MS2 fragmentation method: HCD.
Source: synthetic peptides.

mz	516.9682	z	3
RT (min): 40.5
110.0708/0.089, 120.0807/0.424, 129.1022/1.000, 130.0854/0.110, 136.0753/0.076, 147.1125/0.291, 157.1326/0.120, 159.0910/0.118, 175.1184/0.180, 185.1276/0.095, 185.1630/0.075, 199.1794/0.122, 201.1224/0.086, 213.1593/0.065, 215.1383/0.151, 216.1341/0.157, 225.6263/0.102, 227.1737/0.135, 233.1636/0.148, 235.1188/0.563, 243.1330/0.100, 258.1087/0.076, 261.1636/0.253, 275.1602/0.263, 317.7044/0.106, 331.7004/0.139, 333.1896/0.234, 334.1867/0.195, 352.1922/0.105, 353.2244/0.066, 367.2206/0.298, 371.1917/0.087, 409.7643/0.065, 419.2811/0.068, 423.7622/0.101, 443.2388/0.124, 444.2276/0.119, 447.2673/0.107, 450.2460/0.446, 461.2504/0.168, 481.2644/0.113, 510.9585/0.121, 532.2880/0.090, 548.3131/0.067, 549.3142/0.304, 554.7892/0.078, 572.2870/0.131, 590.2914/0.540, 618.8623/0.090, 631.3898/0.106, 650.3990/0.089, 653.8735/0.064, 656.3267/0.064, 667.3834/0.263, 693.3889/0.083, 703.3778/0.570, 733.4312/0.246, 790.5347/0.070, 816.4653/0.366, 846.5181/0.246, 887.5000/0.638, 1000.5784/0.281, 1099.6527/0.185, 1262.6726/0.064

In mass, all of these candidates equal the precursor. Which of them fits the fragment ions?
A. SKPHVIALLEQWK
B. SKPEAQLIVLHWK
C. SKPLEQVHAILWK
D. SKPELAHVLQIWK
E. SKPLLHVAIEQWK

Answer: A (SKPHVIALLEQWK).

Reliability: confident
Assigned peaks: 110.07 -> immonium H, 129.10 -> y(1)-H2O, 130.09 -> y(1)-NH3, 147.11 -> y(1), 157.13 -> int(IA-CO), 159.09 -> immonium W, 185.13 -> int(IA), 185.16 -> int(VI-CO), 199.18 -> int(LL-CO), 213.16 -> int(VI), 215.14 -> int(LE-CO), 216.13 -> b(2), 225.63 -> b(4)++, 227.17 -> int(LL), 235.12 -> int(PH), 243.13 -> int(LE), 258.11 -> int(EQ), 275.16 -> b(5)++, 331.70 -> b(6)++, 333.19 -> y(2), 334.19 -> int(PHV), 352.19 -> y(5)++, 367.22 -> b(7)++, 371.19 -> int(LEQ), 423.76 -> b(8)++, 443.24 -> y(3)-H2O, 444.23 -> y(3)-NH3, 447.27 -> int(PHVI), 450.25 -> b(4), 461.25 -> y(3), 510.96 -> precursor-H2O+++, 532.29 -> b(5)-NH3, 549.31 -> b(5), 572.29 -> y(4)-H2O, 590.29 -> y(4), 618.86 -> y(10)++, 631.39 -> int(PHVIAL), 667.38 -> y(11)++, 693.39 -> b(12)-NH3++, 703.38 -> y(5), 733.43 -> b(7), 816.47 -> y(6), 846.52 -> b(8), 887.50 -> y(7), 1000.58 -> y(8), 1099.65 -> y(9)